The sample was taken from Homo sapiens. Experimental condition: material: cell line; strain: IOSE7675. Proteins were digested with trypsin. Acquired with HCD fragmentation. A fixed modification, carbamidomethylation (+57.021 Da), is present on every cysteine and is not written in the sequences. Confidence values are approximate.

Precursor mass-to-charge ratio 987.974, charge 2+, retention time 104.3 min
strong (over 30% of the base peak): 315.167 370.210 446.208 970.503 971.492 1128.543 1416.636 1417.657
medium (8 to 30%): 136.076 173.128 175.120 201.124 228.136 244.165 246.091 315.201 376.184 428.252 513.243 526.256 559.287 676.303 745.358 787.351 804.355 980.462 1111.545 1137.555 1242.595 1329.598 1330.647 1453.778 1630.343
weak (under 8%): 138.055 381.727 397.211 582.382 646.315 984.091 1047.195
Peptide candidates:
1) SLNMISSNPQVQYHNDK, 99%
PTMs: none; Theoretical neutral mass: 1973.9265 Da; Intensity explained: 51%; Species: Homo sapiens
Peak assignments: 136.076: immonium Y; 173.128: a(2); 201.124: b(2); 228.136: internal-LN; 246.091: internal-NM; 315.167: b(3); 376.184: y(3); 446.208: b(4); 513.243: y(4); 559.287: b(5); 646.315: b(6); 676.303: y(5); 787.351: y(6)-NH3; 804.355: y(6); 1128.543: y(9); 1242.595: y(10); 1329.598: y(11); 1416.636: y(12)